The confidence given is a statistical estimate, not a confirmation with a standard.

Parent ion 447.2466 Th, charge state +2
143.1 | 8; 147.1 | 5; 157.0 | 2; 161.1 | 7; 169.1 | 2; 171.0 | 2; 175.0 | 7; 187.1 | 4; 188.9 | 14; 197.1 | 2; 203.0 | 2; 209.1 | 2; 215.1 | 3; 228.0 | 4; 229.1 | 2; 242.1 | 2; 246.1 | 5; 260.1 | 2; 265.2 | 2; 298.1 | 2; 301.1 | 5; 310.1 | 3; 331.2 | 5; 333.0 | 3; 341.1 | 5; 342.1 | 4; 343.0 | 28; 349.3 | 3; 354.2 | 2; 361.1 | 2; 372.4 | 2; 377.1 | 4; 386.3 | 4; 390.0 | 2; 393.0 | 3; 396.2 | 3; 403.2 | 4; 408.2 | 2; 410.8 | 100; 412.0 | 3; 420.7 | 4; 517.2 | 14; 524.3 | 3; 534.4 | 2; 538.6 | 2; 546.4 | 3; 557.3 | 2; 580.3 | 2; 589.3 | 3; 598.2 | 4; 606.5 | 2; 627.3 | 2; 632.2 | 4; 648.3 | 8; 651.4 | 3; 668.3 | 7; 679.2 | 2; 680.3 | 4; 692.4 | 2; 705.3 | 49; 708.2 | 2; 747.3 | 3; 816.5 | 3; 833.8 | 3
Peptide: STGMSVAIK [0.99]
Mods: none
Chemical formula: C37H68N10O13S
Precursor mass error: +11.0 ppm
Cleavages seen: 6 of 8
Precursor neutral mass: 892.479 Da
Peak labels: [(147.1, "y1"), (260.1, "y2"), (331.2, "y3"), (517.2, "y5"), (648.3, "y6"), (705.3, "y7"), (188.9, "b2"), (246.1, "b3"), (377.1, "b4"), (747.3, "b8"), (171.0, "b2-H2O"), (228.0, "b3-H2O"), (161.1, "a2")]

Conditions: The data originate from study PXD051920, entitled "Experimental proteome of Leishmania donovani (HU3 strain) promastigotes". Biological source: Leishmania donovani. Mid-log promastigotes lysed in SDS/urea buffer; S-Trap trypsin digestion or short-run SDS-PAGE in-gel digestion with trypsin or chymotrypsin; C18 desalting; nanoLC (180 min gradient, C18) on LTQ-Orbitrap Velos Pro, top-20 DDA with dynamic exclusion. Conditions of this sample: strain: HU3; material: promastigote cells; time: mid-logarithmic growth phase; medium: RPMI with 10% fetal bovine serum and hemin. Peptides were produced with trypsin as the protease. Note that the instrument was LTQ Orbitrap Velos. Fragments were measured at unit resolution, so match them within 0.5 m/z.